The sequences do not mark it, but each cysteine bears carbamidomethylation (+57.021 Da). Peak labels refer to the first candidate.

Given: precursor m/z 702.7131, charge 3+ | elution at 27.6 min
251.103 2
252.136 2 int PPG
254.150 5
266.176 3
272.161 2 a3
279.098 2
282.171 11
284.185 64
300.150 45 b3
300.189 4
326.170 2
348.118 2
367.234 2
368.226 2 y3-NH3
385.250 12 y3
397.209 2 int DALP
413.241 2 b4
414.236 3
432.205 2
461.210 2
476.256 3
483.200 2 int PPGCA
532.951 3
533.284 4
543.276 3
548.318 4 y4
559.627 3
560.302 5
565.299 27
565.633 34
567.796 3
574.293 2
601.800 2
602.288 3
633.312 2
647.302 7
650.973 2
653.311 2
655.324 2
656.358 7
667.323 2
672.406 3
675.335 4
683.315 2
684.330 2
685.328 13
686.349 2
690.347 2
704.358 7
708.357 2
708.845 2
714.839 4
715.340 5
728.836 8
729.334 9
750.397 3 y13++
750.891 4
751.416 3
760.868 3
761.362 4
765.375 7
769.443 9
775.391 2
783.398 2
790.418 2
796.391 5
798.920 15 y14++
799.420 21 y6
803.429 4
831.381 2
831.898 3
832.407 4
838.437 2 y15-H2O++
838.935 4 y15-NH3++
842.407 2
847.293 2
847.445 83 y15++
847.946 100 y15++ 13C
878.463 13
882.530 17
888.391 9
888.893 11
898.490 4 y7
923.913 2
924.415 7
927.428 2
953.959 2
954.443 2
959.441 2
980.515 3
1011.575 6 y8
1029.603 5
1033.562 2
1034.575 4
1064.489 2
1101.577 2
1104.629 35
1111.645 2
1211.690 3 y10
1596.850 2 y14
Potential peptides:
1. LDALPPGCATVLVNHYPLR - 99%
Molecular formula: C95H152N26O26S
Calculated mass: 2105.1092 Da
Mass error: +3.9 ppm
Bonds covered: 10 of 18
Residues whose order the peaks leave open: L1-A3, G7-A9, T10-V11, N14-H15, P17-R19

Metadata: Species of origin: Myxococcus xanthus. Sample conditions: material: cells; treatment: biotin 100 µM and cephalexin 35 µg/ml; time: 4 h; medium: 1% CTT liquid medium; extract: streptavidin enrichment of biotinylated proteins, on-bead tryptic digest. Peptides were produced with trypsin as the protease. Recorded with HCD fragmentation (instrument: Orbitrap Exploris 480).